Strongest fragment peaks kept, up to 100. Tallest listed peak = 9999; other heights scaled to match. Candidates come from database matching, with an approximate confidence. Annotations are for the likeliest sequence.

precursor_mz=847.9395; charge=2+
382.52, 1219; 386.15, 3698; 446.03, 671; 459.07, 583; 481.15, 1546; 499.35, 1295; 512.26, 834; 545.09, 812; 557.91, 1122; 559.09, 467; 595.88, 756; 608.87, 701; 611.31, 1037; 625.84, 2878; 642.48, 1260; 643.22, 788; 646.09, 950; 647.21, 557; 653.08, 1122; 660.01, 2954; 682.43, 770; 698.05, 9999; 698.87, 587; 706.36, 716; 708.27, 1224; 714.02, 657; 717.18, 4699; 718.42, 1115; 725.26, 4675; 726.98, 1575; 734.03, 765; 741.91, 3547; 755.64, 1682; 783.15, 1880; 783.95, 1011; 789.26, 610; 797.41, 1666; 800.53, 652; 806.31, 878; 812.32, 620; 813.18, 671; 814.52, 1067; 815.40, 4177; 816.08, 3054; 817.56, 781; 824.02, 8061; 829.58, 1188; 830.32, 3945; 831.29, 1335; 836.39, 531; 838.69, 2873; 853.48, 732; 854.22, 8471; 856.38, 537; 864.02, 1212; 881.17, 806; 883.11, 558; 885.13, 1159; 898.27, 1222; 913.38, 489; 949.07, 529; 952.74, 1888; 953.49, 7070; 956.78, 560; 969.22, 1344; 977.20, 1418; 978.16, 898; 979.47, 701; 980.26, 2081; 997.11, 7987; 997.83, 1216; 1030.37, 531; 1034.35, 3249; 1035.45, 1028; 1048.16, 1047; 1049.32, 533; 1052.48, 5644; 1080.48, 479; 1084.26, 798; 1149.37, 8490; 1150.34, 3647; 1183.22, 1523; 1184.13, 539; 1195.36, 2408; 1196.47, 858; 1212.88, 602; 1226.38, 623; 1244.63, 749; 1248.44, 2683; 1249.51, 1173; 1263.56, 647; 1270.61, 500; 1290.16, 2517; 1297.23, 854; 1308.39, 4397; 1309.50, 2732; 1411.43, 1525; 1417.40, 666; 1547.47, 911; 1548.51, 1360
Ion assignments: 611.31 -> y5 | 698.05 -> y6 | 797.41 -> y7 | 854.22 -> y8 | 953.49 -> y9 | 1052.48 -> y10 | 1183.22 -> y11 | 1297.23 -> y12 | 1411.43 -> y13 | 706.36 -> y13 2+ | 755.64 -> y14 2+ | 812.32 -> y15 2+ | 512.26 -> b5 | 643.22 -> b6 | 741.91 -> b7 | 898.27 -> b9 | 997.11 -> b10 | 1084.26 -> b11 | 1270.61 -> b13 | 1417.40 -> b14 | 1548.51 -> b15 | 725.26 -> b7-NH3 | 881.17 -> b9-NH3 | 979.47 -> b10-H2O | 980.26 -> b10-NH3 | 1195.36 -> b12-H2O | 813.18 -> a8 | 838.69 -> precursor-H2O 2+ | 698.87 -> y6 iso1 | 1184.13 -> y11 iso1 | 1196.47 -> b12-H2O iso1
Leading candidate: ALVNNMVVGVSEGFMK, probability 99%
Mods: none
Chemical formula: C74H123N19O22S2
Precursor mass error: +6.7 ppm
Share of listed intensity explained: 40%
Bonds covered: 14 of 15
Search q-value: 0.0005

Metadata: Taxon: Trichococcus patagoniensis. The digesting enzyme was trypsin. The mass spectrometer used was LTQ Orbitrap, with CID as the fragmentation method. Fragment masses are of low resolution, good to about 0.5 m/z.